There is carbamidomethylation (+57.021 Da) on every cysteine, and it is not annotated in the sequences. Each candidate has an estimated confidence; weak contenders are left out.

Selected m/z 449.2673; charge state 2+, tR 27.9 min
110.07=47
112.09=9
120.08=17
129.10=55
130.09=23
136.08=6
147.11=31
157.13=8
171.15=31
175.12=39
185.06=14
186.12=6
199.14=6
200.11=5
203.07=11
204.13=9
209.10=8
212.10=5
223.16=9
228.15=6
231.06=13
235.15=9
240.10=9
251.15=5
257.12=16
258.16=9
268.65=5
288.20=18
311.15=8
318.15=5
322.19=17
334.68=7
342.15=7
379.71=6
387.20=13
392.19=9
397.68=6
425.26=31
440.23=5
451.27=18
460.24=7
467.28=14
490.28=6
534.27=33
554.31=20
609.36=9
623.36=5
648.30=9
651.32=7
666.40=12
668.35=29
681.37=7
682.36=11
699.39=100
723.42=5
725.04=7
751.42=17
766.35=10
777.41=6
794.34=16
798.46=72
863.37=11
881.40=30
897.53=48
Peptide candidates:
- VVGRPNAGK 99%
PTMs: none
Mass error: +0.9 ppm
Explained intensity: 41%
Bonds covered: 5 of 8
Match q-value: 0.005
Measured neutral mass: 896.520 Da
Order not fixed by the main ion series: G3-N6
Fragment matches: imm(R-NH3) (112.09), y1-H2O (129.10), y1-NH3 (130.09), y1 (147.11), a2 (171.15), y2-H2O (186.12), b2 (199.14), y2 (204.13), b6 (623.36), y7-NH3 (682.36), y7 (699.39), a8 (723.42), b8 (751.42), y8 (798.46), prec (897.53)

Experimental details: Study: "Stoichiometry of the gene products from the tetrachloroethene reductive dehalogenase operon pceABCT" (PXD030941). Sonication lysis, ultracentrifugation into soluble and membrane fractions, RapiGest, reduction/alkylation, Trypsin/LysC digestion, C18 stage tip; nanoLC C18 150 min gradient on Orbitrap Exploris 480, DDA top10 HCD. Protein digestion was performed with trypsin. Recorded on Orbitrap Exploris 480.